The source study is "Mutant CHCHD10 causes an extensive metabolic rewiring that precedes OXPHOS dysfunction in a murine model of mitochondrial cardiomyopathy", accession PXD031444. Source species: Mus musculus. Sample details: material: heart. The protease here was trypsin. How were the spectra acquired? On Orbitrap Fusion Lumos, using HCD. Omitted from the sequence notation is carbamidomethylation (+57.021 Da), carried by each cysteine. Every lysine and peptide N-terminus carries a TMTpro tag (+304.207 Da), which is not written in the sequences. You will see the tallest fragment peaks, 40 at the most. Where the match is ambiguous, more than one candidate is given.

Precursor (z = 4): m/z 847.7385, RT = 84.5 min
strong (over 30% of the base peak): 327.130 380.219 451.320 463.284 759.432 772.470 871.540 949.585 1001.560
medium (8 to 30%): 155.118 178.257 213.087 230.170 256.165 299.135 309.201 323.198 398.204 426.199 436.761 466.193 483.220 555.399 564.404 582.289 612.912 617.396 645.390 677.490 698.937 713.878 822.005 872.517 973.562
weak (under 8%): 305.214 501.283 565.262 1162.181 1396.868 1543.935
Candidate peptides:
  GM(+15.99)SLNLEPDNVGVVVFGN(+0.98)DKLIK (prob. 90%)
Modifications: oxidation on M2 and deamidation on N18 | Precursor error: +9.1 ppm | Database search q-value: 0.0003 | From protein: ATP synthase F(1) complex subunit alpha, mitochondrial (Atp5f1a, Q03265) | Residues: 104-126 | Neutral mass: 3386.925 Da | Residues whose order the peaks leave open: G1-E7, P8-V11, G12-V13, G17-N18
Identified fragments: {"256.165": "int(VGV)", "305.214": "whole tag", "327.130": "int(PDN)", "426.199": "int(PDNV)", "451.320": "y1", "483.220": "int(PDNVG)", "555.399": "y4 2+", "564.404": "y2", "582.289": "int(PDNVGV)", "612.912": "y5 2+", "645.390": "b4-CH4SO", "677.490": "y3", "698.937": "y7 2+", "759.432": "b5-CH4SO", "772.470": "y8 2+", "822.005": "y9 2+", "871.540": "y10 2+", "872.517": "b6-CH4SO", "949.585": "y12 2+", "1001.560": "b7-CH4SO", "1162.181": "y16 2+", "1396.868": "y7", "1543.935": "y8"}